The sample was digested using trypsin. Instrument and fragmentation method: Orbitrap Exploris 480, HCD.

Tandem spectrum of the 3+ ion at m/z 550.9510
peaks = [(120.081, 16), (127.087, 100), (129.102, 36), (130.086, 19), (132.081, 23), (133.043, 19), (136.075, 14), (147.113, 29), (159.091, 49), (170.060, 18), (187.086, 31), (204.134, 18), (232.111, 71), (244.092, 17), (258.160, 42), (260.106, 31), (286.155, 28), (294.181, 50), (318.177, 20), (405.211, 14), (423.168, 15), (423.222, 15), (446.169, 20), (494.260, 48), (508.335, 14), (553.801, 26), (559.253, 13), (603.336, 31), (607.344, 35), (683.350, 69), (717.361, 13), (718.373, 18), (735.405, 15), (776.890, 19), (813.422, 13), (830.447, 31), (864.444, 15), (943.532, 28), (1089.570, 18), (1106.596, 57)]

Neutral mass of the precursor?
First m/z − 1.00728, then × 3: 1649.831 Da.

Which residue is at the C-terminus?
Lysine [K].

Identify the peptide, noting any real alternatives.
* VWC[+57.0215]VYILRQDNGK	secure

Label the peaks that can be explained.
y1-H2O+: 129.102
y1-NH3+: 130.086
Imm-C(cam): 133.043
Imm-Y: 136.075
y1+: 147.113
Imm-W: 159.091
y2+: 204.134
int. C[+57.0215]V-CO: 232.111
int. QD: 244.092
a2+: 258.160
int. C[+57.0215]V: 260.106
b2+: 286.155
y3+: 318.177
int. C[+57.0215]VY: 423.168
y9++: 553.801
y10++: 603.336
y11++: 683.350
y6+: 717.361
y7-NH3+: 813.422
y7+: 830.447
y8+: 943.532
y9-NH3+: 1089.570
y9+: 1106.596

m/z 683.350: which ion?
At m/z 683.350 the ion is y11++, which denotes the last 11 residues (CVYILRQDNGK), charge 2+.

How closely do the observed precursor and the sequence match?
Taking 550.9522 as the calculated m/z, the error equals -2.2 ppm.

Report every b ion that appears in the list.
b2.

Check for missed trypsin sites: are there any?
Yes, 1; the enzyme did not cut after R8.